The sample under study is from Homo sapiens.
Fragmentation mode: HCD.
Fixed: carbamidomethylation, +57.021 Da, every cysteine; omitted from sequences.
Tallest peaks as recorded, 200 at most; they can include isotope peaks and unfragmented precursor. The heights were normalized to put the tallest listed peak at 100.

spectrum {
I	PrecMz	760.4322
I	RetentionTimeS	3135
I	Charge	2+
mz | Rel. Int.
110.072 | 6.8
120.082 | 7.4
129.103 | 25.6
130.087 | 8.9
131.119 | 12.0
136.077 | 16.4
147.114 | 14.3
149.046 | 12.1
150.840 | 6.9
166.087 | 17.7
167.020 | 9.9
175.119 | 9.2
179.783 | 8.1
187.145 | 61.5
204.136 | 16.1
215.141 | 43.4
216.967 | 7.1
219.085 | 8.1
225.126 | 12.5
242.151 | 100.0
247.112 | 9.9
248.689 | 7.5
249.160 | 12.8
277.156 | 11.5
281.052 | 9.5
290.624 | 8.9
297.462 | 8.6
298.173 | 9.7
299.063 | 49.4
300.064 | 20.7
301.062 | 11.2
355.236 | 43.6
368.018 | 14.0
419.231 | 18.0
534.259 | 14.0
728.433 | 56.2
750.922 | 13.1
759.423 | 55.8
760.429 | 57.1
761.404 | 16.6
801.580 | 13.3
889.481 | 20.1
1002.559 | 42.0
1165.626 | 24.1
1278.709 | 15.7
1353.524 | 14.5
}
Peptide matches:
* LQLYINKLDSQGK | 99%
Mods: none | Share of listed intensity explained: 46% | Backbone bonds with an ion: 8 of 12 | Protein's organism: Homo sapiens | Measured neutral mass: 1518.850 Da | Residues whose order the peaks leave open: L1-Q2, N6-L8, S10-Q11
Fragment annotation: 129.10 is y1-H2O | 130.09 is y1-NH3 | 136.08 is Y immonium | 147.11 is y1 | 204.14 is y2 | 225.13 is b2-NH3 | 242.15 is b2 | 249.16 is int. LY-CO | 277.16 is int. LY | 355.24 is b3 | 419.23 is y4 | 534.26 is y5 | 760.43 is p++ | 889.48 is y8 | 1002.56 is y9 | 1165.63 is y10 | 1278.71 is y11